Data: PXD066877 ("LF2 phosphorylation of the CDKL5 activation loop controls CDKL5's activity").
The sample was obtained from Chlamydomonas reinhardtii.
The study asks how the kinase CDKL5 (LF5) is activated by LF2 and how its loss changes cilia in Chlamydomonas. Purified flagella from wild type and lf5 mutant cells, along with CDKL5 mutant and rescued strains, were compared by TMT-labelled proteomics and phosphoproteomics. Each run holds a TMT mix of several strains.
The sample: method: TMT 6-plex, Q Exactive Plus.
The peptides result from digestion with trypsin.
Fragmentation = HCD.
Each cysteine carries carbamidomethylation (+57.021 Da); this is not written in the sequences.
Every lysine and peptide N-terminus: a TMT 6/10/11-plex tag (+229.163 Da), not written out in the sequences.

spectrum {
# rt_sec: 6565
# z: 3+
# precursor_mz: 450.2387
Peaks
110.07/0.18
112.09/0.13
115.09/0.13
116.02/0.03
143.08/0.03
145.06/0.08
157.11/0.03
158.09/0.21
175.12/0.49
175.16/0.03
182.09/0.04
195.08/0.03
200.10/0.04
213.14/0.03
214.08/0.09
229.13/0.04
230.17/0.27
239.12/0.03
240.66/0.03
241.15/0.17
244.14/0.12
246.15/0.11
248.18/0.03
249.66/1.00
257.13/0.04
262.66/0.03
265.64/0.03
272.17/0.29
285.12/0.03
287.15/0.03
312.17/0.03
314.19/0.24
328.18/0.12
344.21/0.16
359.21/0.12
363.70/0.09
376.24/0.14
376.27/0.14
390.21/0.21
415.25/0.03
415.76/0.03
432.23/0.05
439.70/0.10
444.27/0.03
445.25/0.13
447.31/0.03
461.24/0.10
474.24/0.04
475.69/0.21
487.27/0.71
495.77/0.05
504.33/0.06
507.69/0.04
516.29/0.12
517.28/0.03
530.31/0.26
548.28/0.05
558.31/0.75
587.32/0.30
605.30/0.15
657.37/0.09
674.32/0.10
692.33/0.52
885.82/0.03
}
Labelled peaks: [(558.31, "b3"), (487.27, "b2"), (692.33, "y8"), (175.12, "y1"), (230.17, "whole tag"), (530.31, "a3"), (390.21, "y4"), (158.09, "y1-NH3"), (605.30, "y7"), (112.09, "imm R-NH3"), (359.21, "b1"), (246.15, "y2"), (461.24, "y5"), (674.32, "y8-H2O"), (657.37, "b4"), (145.06, "int. SG"), (548.28, "y6"), (229.13, "y2-NH3"), (200.10, "int. QA"), (157.11, "y1-H2O"), (265.64, "y6-H2O²⁺")]
Shortlist:
1) EQAVSGSASGAR, probability 99%
Calculated monoisotopic mass: 1347.6945 Da; Bond coverage: 10 of 11; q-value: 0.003; Species: Chlamydomonas reinhardtii